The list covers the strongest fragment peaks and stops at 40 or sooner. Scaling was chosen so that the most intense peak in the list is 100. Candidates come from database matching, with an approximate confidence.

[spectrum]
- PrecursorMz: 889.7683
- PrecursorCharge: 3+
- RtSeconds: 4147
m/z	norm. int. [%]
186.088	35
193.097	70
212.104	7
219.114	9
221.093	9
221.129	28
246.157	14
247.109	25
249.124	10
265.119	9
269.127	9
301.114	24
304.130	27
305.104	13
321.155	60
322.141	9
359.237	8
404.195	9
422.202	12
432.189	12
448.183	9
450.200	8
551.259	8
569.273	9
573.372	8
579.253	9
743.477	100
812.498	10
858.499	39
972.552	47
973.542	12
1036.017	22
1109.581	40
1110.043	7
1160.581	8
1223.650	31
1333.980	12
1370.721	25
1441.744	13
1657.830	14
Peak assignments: 246.157: y2+, 359.237: y3+, 573.372: y5+, 743.477: y7+, 858.499: y8+, 972.552: y9+, 1223.650: y11+, 1370.721: y12+, 1441.744: y13+, 1657.830: y15+, 1036.017: y19++, 186.088: b3+, 450.200: b5+, 432.189: b5-H2O+, 579.253: b6-H2O+, 422.202: a5+, 193.097: GY-CO internal, 219.114: AF internal, 221.093: GY internal, 221.129: TF-CO internal, 247.109: YT-H2O internal, 249.124: TF internal, 265.119: YT internal, 301.114: GQD internal, 304.130: GYT-H2O internal, 322.141: GYT internal, 448.183: FGQD internal
Assignment: GAGYTFGQDISEAFNHNN[Deamidated]GLTLIAR
Reliability: almost certain
Modified residues: deamidation on N18
Molecular formula: C117H175N33O39
Precursor mass error: +4.0 ppm
Share of listed intensity explained: 75%
Source protein: Serine/threonine-protein phosphatase (SMACR_04756, A0A8S9A0V7)
Location: 233-257
Organism: Sordaria macrospora
Measured neutral mass: 2666.283 Da

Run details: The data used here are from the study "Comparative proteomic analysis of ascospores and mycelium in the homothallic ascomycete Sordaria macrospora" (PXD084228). The sample was obtained from Sordaria macrospora. Proteolytic enzyme: trypsin. Mass spectrometer Q Exactive HF, fragmentation HCD.